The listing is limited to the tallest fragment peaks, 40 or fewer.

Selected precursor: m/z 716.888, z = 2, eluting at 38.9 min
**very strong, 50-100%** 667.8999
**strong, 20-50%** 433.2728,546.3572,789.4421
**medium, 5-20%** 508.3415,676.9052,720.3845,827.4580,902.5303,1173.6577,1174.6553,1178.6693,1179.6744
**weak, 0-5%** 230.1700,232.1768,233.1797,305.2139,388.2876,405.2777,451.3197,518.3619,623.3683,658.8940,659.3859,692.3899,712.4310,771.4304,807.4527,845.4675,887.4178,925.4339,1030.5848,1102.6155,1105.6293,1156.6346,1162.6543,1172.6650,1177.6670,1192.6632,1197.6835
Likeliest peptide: (+304.21)-QLPS(+79.97)DGK(+304.21) [0.99]
PTMs: a TMTpro tag on the N-terminus, phosphorylation on S4 and a TMTpro tag on K7
Elemental formula: C47[13C]14H104N11[15N]4O21P
Backbone bonds with an ion: 5 of 6
Taxon: Homo sapiens
Annotated peaks: 305.2139 (whole tag) | 405.2777 (a1) | 433.2728 (b1) | 451.3197 (y1) | 508.3415 (y2) | 518.3619 (a2) | 546.3572 (b2) | 623.3683 (y3) | 667.8999 (prec-H3PO4++) | 692.3899 (y4-H3PO4) | 712.4310 (b4-H3PO4) | 789.4421 (y5-H3PO4) | 827.4580 (b5-H3PO4) | 887.4178 (y5) | 902.5303 (y6-H3PO4) | 925.4339 (b5)

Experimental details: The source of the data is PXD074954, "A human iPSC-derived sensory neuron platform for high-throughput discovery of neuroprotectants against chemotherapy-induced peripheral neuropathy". The material is from Homo sapiens. The study builds a human iPSC-derived sensory neuron model of paclitaxel-induced axon degeneration and screens kinase inhibitors for neuroprotection, identifying STE20 kinases (MAP4K4, MINK1, TNIK) as targets. This dataset holds the 24 high-pH reversed-phase fractions of one TMTpro 18plex phosphoproteome multiplex, in which the compared conditions are mixed within each run. Conditions of this sample: run type: fraction series; extract: Fe-NTA phosphopeptide enrichment; fraction: 20. Protease for the digest: trypsin. The fragmentation method was HCD, and the measurements were made on Orbitrap Ascend.